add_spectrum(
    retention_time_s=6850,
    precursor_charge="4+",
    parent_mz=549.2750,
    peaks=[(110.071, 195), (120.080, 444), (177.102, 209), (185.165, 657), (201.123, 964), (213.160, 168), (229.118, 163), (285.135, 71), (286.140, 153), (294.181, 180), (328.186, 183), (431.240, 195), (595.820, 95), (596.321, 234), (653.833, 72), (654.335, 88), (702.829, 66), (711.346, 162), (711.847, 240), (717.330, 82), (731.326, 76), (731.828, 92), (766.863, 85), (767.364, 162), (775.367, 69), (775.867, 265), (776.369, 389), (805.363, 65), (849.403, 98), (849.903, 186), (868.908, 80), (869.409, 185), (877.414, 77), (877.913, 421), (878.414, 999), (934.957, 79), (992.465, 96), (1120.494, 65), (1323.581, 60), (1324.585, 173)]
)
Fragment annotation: y2 at 294.181 | y3 at 431.240 | y9^2+ at 595.820 | y12^2+ at 775.367 | y14^2+ at 877.414 | b2 at 213.160 | b3 at 328.186 | a2 at 185.165 | internal-DLG at 286.140 | imm(H) at 110.071 | imm(F) at 120.080
Proposed sequence: LVDLGFEDDIREVFDHFK (high)
Formula: C101H148N24O31
Mass error: -1.5 ppm
Source protein: DEAD-box ATP-dependent RNA helicase 35 (RH35, Q9LU46)
Residues: 314-331
Precursor neutral mass: 2193.071 Da

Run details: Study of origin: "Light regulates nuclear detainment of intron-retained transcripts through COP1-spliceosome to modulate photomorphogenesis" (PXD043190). The biological material was derived from Arabidopsis thaliana. Digestion: trypsin. Instrument: Orbitrap Fusion (fragmentation by HCD).